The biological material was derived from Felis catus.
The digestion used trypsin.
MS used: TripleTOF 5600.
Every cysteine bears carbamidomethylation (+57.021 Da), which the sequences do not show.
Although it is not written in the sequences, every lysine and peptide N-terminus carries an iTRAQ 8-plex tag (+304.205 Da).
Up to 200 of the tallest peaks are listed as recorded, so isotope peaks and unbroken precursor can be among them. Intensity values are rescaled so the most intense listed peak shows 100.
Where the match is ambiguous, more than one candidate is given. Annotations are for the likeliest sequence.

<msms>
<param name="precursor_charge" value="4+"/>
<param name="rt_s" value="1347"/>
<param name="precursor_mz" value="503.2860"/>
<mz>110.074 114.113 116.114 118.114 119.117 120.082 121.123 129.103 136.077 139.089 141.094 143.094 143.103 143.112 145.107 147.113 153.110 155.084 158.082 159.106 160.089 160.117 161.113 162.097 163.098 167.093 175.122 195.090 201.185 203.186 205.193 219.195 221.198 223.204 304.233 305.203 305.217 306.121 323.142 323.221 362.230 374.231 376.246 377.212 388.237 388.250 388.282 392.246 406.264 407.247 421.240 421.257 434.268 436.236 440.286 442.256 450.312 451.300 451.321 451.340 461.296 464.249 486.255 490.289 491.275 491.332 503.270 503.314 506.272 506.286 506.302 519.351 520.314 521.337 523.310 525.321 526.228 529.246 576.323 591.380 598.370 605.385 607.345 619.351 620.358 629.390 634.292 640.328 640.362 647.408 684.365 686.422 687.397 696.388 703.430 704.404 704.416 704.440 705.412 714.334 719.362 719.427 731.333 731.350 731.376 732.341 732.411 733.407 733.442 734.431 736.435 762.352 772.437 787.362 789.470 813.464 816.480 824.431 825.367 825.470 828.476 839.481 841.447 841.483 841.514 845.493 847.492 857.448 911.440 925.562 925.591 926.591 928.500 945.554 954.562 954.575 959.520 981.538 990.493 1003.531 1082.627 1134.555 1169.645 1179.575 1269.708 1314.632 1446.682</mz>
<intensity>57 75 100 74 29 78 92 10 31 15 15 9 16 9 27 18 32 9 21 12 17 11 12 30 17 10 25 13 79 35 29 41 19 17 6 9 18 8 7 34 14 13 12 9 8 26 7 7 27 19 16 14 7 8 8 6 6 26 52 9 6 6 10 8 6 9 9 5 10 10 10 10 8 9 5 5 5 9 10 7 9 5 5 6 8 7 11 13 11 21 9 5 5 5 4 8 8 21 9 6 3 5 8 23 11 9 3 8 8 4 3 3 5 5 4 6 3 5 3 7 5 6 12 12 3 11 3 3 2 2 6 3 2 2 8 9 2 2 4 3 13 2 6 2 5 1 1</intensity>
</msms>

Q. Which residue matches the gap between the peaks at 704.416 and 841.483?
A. gap=137.067; residue=histidine (H); residue mass=137.059

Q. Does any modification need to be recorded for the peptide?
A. None.

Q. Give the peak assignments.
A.
* 110.074 = imm. H
* 114.113 = tag reporter
* 116.114 = tag reporter
* 118.114 = tag reporter
* 119.117 = tag reporter
* 121.123 = tag reporter
* 406.264 = b1
* 421.240 = b5^2
* 436.236 = y8^3
* 451.321 = y1
* 519.351 = b2
* 576.323 = b8-18^2
* 629.390 = b3-18
* 647.408 = b3
* 686.422 = b4-18
* 687.397 = b4-17
* 704.416 = b4
* 824.431 = y4-17
* 841.483 = b5
* 928.500 = y5
* 954.562 = b6
* 1082.627 = b7
* 1169.645 = b8

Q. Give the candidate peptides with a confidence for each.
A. TIQGHLQSENFK
Conf.: 99%
Other contenders: none

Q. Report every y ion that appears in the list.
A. y1, y5 and y8.

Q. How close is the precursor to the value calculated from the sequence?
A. With a calculated m/z of 503.2862, the error comes to -0.3 ppm.

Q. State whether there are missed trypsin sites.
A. Missed cleavages: none.

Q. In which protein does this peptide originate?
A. U2 snRNP associated SURP domain containing (U2SURP, A0ABI7XU80), residues 636 to 647.